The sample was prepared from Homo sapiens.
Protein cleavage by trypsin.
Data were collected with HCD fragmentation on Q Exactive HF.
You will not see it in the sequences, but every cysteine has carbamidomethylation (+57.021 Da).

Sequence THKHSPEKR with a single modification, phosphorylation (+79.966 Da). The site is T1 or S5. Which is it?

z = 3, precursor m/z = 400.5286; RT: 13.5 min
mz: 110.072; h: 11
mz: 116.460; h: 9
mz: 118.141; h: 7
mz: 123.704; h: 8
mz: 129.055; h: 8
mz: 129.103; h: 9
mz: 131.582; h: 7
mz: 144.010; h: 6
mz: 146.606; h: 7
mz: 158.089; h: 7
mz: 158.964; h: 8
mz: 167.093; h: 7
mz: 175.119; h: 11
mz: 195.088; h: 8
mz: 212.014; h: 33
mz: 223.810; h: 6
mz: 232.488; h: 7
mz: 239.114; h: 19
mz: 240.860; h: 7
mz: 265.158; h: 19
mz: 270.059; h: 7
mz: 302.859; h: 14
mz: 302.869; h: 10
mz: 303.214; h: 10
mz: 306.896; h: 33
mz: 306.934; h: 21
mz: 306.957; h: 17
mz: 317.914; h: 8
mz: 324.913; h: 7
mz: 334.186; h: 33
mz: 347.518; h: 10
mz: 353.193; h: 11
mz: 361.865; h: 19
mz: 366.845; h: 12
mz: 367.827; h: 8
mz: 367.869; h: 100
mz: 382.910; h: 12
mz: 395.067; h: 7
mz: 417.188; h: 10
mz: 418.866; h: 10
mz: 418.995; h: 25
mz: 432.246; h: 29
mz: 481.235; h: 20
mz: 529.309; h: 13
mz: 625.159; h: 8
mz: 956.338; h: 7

When tested against b2 at 239.114, y6^2 at 417.188 and y7^2 at 481.235, the placement at S5 holds and the placement at T1 does not. THKHS[Phospho]PEKR, modified at S5.

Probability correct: 99%
Fragment matches: 110.072 immonium H; 175.119 y1; 239.114 b2; 265.158 y4^2; 303.214 y2; 366.845 y8^3; 367.869 parent-98^3; 417.188 y6^2; 432.246 y7-98^2; 481.235 y7^2; 529.309 y4